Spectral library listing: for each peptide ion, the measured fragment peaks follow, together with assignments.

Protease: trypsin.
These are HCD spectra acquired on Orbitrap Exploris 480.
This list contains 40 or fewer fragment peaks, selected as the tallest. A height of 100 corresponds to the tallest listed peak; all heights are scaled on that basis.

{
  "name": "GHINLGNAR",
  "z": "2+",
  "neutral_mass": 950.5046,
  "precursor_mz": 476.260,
  "mz": [110.071,122.071,129.102,130.086,136.076,147.113,150.066,158.092,166.061,167.093,175.119,178.061,195.088,200.139,223.156,225.098,228.135,229.130,251.151,280.177,290.162,308.172,343.172,400.194,417.220,422.214,447.749,458.741,467.745,513.279,515.261,530.304,535.299,610.292,627.321,644.347,655.315,740.405,757.431,768.401],
  "relInt": [12,5,6,1,2,2,5,2,3,26,9,23,100,3,4,2,3,2,2,2,3,13,2,3,14,5,7,9,2,2,2,13,1,2,7,61,7,3,62,3],
  "assignment": ["H immonium","","","","","","","y1-17","","a2","y1","","b2","internal-IN-28","internal-HI-28","","internal-IN","y2-17","internal-HI","a3","b3-18","b3","y3-17","y4-17","y4","b4","y8^2","","parent-17^2","y5-17","","y5","b5","","y6-17","y6","","y7-17","y7",""]
}
Posterior probability: 0.99

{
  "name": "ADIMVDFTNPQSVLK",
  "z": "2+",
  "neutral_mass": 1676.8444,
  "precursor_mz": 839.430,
  "mz": [110.071,120.081,129.102,136.076,147.113,169.133,175.119,187.071,201.123,203.121,217.137,226.119,227.103,244.093,245.132,260.197,272.160,300.156,326.171,346.143,355.198,412.219,431.196,446.297,500.355,581.377,629.398,671.408,737.332,785.451,850.416,886.499,914.531,933.371,985.569,1033.568,1046.454,1148.600,1247.667,1378.708],
  "relInt": [12,32,23,44,24,17,19,12,13,15,13,13,20,11,13,16,13,100,24,12,12,13,25,17,17,11,13,71,27,22,48,29,31,15,26,26,21,84,40,11],
  "assignment": ["","F immonium","y1-18","","y1","","","b2","","","internal-IM-28","internal-PQ","","","internal-IM","y2","a3","b3","","internal-MVD","","internal-PQSV","b4","y4","","","","y6","","y7","","y8","","","","y9","","y10","y11","y12"]
}
Posterior probability: 0.99

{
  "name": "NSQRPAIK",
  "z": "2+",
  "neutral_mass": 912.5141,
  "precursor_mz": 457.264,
  "mz": [110.071,120.081,129.102,130.086,147.113,157.061,174.087,175.119,202.082,237.135,260.197,327.669,400.243,405.234,428.287,440.239,448.260,448.751,461.283,462.285,486.242,540.288,572.278,584.392,609.360,626.335,637.304,653.373,654.331,665.376,666.373,695.422,700.371,712.446,722.395,739.420,750.389,767.416,799.478,809.463],
  "relInt": [20,12,91,77,100,12,19,10,11,10,15,10,35,20,18,8,10,32,13,14,25,9,33,15,10,28,18,10,80,7,30,8,9,36,11,80,15,68,32,20],
  "assignment": ["","","y1-18","y1-17","y1","","a2","","b2","","y2","b6^2","y7^2","","y4","","parent-18^2","parent-17^2","","","b4","","","y5","","a6","b6-17","","b6","","","y6-17","","y6","","a7","b7-17","b7","y7",""]
}
Posterior probability: 0.99